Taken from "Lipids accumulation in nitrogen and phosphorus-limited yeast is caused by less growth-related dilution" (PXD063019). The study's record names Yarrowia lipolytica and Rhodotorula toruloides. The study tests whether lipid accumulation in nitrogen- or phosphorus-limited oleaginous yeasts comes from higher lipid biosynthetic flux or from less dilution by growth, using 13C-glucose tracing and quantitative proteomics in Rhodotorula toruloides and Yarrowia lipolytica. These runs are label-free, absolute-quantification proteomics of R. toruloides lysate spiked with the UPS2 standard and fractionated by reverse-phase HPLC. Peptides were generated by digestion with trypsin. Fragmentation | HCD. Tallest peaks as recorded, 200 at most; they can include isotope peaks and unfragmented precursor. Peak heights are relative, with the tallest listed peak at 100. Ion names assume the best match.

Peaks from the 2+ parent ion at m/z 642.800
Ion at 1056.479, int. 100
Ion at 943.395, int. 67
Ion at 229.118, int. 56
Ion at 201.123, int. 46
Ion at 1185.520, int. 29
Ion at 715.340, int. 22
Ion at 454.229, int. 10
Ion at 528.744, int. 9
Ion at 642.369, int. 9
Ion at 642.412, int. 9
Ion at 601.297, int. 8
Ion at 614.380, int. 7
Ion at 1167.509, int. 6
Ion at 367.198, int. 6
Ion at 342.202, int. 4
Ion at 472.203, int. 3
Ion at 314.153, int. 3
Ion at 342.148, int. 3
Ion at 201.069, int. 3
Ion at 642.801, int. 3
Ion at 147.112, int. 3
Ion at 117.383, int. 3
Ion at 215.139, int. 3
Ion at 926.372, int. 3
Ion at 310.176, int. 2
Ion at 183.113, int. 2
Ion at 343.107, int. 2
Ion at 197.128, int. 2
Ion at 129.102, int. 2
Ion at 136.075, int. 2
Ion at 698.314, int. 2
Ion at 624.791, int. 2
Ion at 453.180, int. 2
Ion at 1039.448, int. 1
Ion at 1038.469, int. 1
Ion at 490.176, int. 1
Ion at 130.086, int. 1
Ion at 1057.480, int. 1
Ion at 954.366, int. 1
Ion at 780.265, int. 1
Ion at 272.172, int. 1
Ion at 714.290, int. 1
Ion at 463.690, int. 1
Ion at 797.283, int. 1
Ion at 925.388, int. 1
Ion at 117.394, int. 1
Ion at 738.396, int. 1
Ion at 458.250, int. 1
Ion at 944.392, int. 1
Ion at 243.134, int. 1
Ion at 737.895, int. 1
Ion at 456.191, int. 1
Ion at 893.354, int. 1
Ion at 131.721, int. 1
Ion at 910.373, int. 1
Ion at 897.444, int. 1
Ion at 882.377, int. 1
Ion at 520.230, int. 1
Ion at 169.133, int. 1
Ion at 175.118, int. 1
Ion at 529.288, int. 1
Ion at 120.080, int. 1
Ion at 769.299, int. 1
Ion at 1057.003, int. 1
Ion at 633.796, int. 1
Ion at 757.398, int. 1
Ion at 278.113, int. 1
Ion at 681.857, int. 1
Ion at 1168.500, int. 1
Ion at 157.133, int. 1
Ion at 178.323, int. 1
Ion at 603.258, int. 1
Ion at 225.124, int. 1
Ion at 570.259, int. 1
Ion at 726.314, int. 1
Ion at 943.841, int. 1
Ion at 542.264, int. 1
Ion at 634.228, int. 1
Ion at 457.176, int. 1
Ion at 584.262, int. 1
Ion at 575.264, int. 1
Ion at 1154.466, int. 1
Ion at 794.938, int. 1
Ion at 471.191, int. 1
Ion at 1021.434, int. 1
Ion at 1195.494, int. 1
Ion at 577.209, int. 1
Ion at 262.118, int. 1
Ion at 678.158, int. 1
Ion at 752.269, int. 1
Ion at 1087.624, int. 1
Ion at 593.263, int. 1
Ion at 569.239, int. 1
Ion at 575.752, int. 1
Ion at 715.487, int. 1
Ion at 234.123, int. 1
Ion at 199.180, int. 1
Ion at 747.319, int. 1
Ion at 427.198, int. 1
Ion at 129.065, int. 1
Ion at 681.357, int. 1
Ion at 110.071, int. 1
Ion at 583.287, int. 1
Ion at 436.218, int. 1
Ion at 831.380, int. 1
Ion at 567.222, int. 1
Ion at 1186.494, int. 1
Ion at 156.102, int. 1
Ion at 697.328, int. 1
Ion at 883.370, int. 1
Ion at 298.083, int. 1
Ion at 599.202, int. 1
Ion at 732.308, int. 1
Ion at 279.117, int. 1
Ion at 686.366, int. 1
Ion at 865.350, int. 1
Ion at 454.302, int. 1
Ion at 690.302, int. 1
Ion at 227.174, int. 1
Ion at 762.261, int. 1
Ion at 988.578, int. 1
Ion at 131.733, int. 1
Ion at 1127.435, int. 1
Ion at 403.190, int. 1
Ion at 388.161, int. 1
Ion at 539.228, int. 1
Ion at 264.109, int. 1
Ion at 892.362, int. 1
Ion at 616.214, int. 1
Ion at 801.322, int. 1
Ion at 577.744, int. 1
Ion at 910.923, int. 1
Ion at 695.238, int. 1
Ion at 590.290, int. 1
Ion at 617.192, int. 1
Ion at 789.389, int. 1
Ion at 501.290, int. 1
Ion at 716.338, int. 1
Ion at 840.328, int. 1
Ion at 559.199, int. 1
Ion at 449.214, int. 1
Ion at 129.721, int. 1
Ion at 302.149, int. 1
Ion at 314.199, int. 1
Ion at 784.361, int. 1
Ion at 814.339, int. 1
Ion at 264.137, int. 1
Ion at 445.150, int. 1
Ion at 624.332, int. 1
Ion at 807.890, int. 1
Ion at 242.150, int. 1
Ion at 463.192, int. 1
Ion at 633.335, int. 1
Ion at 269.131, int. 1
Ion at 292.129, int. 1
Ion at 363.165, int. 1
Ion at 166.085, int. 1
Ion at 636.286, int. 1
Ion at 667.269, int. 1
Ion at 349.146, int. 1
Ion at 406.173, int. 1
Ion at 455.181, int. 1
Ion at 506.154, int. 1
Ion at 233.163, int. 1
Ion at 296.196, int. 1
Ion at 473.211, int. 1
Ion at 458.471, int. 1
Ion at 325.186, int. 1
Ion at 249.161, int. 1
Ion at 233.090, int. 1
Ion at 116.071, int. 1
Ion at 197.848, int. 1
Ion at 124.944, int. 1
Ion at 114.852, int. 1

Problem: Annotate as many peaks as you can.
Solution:
- y1, 147.112
- y2, 310.176
- y3, 367.198
- y4, 454.229
- y5, 601.297
- y6, 715.340
- y7, 943.395
- y7(2+), 472.203
- y8, 1056.479
- y8(2+), 528.744
- y9, 1185.520
- y9(2+), 593.263
- b2, 229.118
- b3, 342.202
- b4, 570.259
- y1-H2O, 129.102
- y1-NH3, 130.086
- y4-H2O, 436.218
- y5-H2O, 583.287
- y6-H2O, 697.328
- y6-NH3, 698.314
- y7-H2O, 925.388
- y7-NH3, 926.372
- y7-H2O(2+), 463.192
- y7-NH3(2+), 463.690
- y8-H2O, 1038.469
- y8-NH3, 1039.448
- y8-NH3(2+), 520.230
- y9-H2O, 1167.509
- b5-NH3, 667.269
- b6-NH3, 814.339
- a2, 201.123
- a4, 542.264
- precursor-H2O(2+), 633.796
- precursor(2+), 642.801
- EI-CO internal, 215.139
- EI-H2O internal, 225.124
- NF-CO internal, 234.123
- EI internal, 243.134
- NF internal, 262.118
- FSG internal, 292.129
- IC(nem)-CO internal, 314.153
- IC(nem) internal, 342.148
- C(nem)N internal, 343.107
- NFSG internal, 406.173
- EIC(nem)-H2O internal, 453.180
- IC(nem)N internal, 456.191
- EIC(nem) internal, 471.191
- C(nem)NF internal, 490.176
- C(nem)NFS internal, 577.209
- IC(nem)NF internal, 603.258
- immonium F, 120.080
- immonium Y, 136.075
- y6+i, 716.338
- y7+i, 944.392
- y8+i, 1057.480

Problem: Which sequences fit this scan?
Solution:
- VEIC(nem)NFSGYK | firm

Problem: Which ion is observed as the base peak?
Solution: Ion: y8. m/z: 1056.479. Corresponds to the last 8 residues (ICNFSGYK), charge 1+.